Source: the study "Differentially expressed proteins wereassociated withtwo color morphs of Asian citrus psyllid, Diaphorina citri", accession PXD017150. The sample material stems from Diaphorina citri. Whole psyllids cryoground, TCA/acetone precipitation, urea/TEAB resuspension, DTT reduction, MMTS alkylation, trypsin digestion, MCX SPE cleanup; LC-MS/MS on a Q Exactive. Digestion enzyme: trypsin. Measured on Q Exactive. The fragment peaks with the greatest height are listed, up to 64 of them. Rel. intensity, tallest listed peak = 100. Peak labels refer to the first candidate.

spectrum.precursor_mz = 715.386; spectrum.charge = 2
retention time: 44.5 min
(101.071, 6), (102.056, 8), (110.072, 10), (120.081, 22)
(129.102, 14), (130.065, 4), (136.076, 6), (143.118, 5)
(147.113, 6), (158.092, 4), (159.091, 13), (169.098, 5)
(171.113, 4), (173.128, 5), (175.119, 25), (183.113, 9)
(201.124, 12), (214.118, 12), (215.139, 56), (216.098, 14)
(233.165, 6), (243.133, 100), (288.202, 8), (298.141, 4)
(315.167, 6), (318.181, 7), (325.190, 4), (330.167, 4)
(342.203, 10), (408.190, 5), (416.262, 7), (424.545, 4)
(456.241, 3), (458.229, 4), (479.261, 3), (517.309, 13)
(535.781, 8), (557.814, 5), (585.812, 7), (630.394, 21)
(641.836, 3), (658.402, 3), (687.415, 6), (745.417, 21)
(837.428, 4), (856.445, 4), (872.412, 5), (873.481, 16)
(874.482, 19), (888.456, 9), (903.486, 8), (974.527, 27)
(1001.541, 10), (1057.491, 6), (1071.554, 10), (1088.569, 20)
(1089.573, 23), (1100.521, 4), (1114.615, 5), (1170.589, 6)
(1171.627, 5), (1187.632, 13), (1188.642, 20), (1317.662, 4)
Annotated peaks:
- 101.071: immonium Q
- 102.056: immonium E
- 158.092: y1-NH3
- 175.119: y1
- 214.118: int(VN)
- 215.139: a2
- 216.098: int(NT)
- 243.133: b2
- 288.202: y2
- 315.167: int(VNT)
- 330.167: int(DLT)
- 342.203: b3
- 416.262: y3
- 456.241: b4
- 517.309: y4
- 535.781: y9-H2O²⁺
- 585.812: y10-NH3²⁺
- 630.394: y5
- 745.417: y6
- 856.445: y7-NH3
- 873.481: y7
- 974.527: y8
- 1071.554: y9-NH3
- 1088.569: y9
- 1089.573: y9+i
- 1187.632: y10
Call: IEVNTQDLTQLR
Estimated confidence: near certain
Share of listed intensity explained: 62%; Cleavages seen: 10 of 11; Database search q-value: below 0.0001; Measured neutral mass: 1428.757 Da